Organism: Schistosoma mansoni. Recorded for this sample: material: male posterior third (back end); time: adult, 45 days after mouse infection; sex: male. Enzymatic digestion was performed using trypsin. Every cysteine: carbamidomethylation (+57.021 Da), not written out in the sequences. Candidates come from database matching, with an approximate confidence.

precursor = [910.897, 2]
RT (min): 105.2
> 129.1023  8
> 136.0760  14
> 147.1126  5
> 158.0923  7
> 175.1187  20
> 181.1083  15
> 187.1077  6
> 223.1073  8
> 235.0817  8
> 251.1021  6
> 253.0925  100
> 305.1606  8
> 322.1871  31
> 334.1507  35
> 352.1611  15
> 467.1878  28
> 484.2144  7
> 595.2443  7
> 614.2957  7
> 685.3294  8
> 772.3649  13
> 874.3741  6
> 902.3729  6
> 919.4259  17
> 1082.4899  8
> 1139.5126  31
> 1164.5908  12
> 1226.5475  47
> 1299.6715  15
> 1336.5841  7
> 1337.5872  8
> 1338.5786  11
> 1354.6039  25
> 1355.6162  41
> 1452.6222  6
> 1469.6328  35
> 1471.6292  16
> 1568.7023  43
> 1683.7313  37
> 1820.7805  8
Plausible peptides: {"HDVDQSGYFSAYEFR": "99%"}
Calculated mass: 1819.7802 Da
Matched intensity: 77%
Cleavages seen: 13 of 14
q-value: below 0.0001
Order not fixed by the main ion series: Y12-E13
Explained peaks:
* 175.1187 = y1 +R
* 322.1871 = y2 +F
* 614.2957 = y4 +YE
* 685.3294 = y5 +A
* 772.3649 = y6 +S
* 919.4259 = y7 +F
* 1082.4899 = y8 +Y
* 1139.5126 = y9 +G
* 1226.5475 = y10 +S
* 1354.6039 = y11 +Q
* 1469.6328 = y12 +D
* 1568.7023 = y13 +V
* 1683.7313 = y14 +D
* 253.0925 = b2 +HD
* 352.1611 = b3 +V
* 467.1878 = b4 +D
* 595.2443 = b5 +Q
* 158.0923 = y1-NH3
* 305.1606 = y2-NH3
* 1336.5841 = y11-H2O
* 1337.5872 = y11-NH3
* 235.0817 = b2-H2O
* 334.1507 = b3-H2O
* 1820.7805 = precursor
* 136.0760 = imm(Y)